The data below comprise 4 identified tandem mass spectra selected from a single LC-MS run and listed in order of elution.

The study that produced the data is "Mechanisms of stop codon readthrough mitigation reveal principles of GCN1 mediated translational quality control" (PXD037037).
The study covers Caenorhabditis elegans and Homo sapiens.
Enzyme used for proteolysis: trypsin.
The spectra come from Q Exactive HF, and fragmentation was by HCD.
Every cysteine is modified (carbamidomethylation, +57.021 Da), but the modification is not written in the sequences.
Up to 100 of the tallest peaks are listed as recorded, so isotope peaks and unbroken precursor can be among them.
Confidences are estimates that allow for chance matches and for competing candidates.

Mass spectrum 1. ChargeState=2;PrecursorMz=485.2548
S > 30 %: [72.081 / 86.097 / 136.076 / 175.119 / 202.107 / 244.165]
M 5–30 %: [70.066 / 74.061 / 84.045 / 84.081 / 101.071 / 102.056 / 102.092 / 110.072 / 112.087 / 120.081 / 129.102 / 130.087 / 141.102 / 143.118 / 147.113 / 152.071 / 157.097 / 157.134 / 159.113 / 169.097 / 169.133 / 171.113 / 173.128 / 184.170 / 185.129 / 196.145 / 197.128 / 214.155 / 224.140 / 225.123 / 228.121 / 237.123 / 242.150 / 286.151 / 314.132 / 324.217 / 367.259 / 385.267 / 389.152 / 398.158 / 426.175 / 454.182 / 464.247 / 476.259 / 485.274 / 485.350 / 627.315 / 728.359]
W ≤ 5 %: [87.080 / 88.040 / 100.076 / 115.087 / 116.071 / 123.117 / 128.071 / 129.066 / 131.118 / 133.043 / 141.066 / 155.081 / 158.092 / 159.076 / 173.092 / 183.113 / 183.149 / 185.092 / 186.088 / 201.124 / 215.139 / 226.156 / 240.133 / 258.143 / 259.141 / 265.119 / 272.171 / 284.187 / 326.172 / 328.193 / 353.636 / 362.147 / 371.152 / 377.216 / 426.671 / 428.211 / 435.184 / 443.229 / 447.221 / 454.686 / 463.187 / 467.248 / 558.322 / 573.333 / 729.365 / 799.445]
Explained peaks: {"175.119": "y1 +R", "377.216": "y3 +TT", "464.247": "y4 +S", "627.315": "y5 +Y", "728.359": "y6 +T", "242.150": "b2 +QL", "158.092": "y1-NH3", "259.141": "y2-NH3", "447.221": "y4-NH3", "224.140": "b2-H2O", "225.123": "b2-NH3", "326.172": "b3-NH3", "101.071": "a1", "214.155": "a2", "74.061": "imm(T)", "84.045": "imm(Q-NH3)", "86.097": "imm(L/I)", "112.087": "imm(R-NH3)", "136.076": "imm(Y)", "729.365": "y6 iso1"}
Proposed peptide: QLTYSTTR
P(correct): 99%
Other possibilities: none close

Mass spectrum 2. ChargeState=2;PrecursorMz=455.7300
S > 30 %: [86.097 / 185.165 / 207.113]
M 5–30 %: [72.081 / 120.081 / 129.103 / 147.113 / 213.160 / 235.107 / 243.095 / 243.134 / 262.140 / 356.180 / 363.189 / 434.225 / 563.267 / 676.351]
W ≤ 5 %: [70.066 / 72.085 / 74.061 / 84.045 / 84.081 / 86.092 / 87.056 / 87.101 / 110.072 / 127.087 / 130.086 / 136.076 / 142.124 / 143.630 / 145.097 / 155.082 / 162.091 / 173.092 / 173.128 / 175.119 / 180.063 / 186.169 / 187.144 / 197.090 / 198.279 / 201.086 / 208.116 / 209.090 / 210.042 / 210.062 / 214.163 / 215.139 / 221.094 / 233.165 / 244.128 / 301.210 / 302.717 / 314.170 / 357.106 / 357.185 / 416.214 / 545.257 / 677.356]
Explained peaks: {"147.113": "y1 +K", "262.140": "y2 +D", "363.189": "y3 +T", "434.225": "y4 +A", "563.267": "y5 +E", "676.351": "y6 +L", "235.107": "b2 +SF", "129.103": "y1-H2O", "130.086": "y1-NH3", "244.128": "y2-H2O", "416.214": "y4-H2O", "545.257": "y5-H2O", "207.113": "a2", "145.097": "int(AT-CO)", "155.082": "int(AT-H2O)", "173.092": "int(AT)", "201.086": "int(EA)", "215.139": "int(LE-CO)", "243.134": "int(LE)", "314.170": "int(LEA)", "74.061": "imm(T)", "84.045": "imm(E-H2O)", "84.081": "imm(K-NH3)", "86.097": "imm(L/I)", "120.081": "imm(F)", "87.101": "imm(L/I) iso1", "208.116": "a2 iso1", "677.356": "y6 iso1"}
Proposed peptide: SFLEATDK
P(correct): 99%
Other possibilities: none close

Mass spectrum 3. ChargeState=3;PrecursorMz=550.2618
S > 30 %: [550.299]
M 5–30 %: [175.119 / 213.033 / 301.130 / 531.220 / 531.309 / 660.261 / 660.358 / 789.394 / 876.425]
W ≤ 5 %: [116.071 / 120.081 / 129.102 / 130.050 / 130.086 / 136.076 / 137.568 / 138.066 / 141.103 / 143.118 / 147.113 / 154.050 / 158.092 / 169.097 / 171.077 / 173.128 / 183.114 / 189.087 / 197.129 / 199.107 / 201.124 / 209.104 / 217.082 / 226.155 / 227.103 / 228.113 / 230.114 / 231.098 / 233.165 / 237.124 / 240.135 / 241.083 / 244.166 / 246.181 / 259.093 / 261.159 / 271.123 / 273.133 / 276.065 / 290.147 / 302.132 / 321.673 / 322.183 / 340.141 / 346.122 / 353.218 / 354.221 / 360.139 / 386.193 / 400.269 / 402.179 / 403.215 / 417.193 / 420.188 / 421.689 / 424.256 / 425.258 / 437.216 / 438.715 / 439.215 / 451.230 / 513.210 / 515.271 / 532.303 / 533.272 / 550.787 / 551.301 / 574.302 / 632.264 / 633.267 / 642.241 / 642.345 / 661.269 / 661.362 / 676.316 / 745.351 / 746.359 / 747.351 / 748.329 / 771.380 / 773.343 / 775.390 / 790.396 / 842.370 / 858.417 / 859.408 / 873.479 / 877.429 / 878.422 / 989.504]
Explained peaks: {"147.113": "y1 +K", "244.166": "y2 +P", "400.269": "y3 +R", "531.309": "y4 +M", "660.358": "y5 +E", "789.394": "y6 +E", "876.425": "y7 +S", "438.715": "y7++", "989.504": "y8 +I", "301.130": "b2 +HY", "402.179": "b3 +T", "531.220": "b4 +E", "660.261": "b5 +E", "773.343": "b6 +I", "129.102": "y1-H2O", "130.086": "y1-NH3", "226.155": "y2-H2O", "642.345": "y5-H2O", "321.673": "y5-H2O++", "771.380": "y6-H2O", "386.193": "y6-H2O++", "858.417": "y7-H2O", "859.408": "y7-NH3", "747.351": "y12-H2O++", "513.210": "b4-H2O", "842.370": "b7-H2O", "421.689": "b7-H2O++", "273.133": "a2", "632.264": "a5", "745.351": "a6", "173.128": "int(IS-CO)", "183.114": "int(IS-H2O)", "189.087": "int(SE-CO)", "201.124": "int(IS)", "217.082": "int(SE)", "231.098": "int(TE)", "241.083": "int(EE-H2O)", "259.093": "int(EE)", "346.122": "int(SEE)", "360.139": "int(TEE)", "417.193": "int(EMR)", "136.076": "imm(Y)", "302.132": "b2 iso1", "439.215": "y7++ iso1", "661.269": "b5 iso1", "661.362": "y5 iso1", "746.359": "a6 iso1", "790.396": "y6 iso1", "877.429": "y7 iso1"}
Proposed peptide: HYTEEISEEMRPK
P(correct): 99%
Other possibilities: none close

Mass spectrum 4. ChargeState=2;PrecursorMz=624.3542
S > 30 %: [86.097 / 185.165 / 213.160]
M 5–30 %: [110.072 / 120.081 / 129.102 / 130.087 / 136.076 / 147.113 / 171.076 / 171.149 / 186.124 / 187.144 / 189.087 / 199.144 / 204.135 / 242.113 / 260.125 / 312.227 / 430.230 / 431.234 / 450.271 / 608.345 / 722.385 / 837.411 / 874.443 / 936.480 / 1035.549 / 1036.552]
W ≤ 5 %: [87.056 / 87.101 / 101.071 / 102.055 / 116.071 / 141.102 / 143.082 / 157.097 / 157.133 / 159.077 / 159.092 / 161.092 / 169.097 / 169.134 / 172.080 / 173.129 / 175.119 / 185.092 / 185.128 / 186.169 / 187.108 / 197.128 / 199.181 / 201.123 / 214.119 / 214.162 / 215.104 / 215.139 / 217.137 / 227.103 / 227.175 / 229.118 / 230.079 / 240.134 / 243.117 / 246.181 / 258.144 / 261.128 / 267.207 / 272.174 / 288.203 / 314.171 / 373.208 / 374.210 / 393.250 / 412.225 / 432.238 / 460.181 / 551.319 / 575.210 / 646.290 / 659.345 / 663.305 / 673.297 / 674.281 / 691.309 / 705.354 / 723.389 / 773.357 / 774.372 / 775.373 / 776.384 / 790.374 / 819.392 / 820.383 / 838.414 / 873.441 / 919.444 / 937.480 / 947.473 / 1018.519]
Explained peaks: {"147.113": "y1 +K", "246.181": "y2 +V", "393.250": "y3 +F", "450.271": "y4 +G", "551.319": "y5 +T", "608.345": "y6 +G", "722.385": "y7 +N", "837.411": "y8 +D", "936.480": "y9 +V", "1035.549": "y10 +V", "213.160": "b2 +VI", "312.227": "b3 +V", "129.102": "y1-H2O", "130.087": "y1-NH3", "705.354": "y7-NH3", "819.392": "y8-H2O", "820.383": "y8-NH3", "919.444": "y9-NH3", "1018.519": "y10-NH3", "185.165": "a2", "159.077": "int(GT)", "171.149": "int(VV-CO)", "187.108": "int(VD-CO)", "199.144": "int(VV)", "215.104": "int(VD)", "230.079": "int(DN)", "314.171": "int(VVD)", "86.097": "imm(L/I)", "87.056": "imm(N)", "120.081": "imm(F)", "87.101": "imm(L/I) iso1", "186.169": "a2 iso1", "214.162": "b2 iso1", "723.389": "y7 iso1", "838.414": "y8 iso1", "937.480": "y9 iso1", "1036.552": "y10 iso1"}
Proposed peptide: VIVVDNGTGFVK
P(correct): 99%
Other possibilities: none close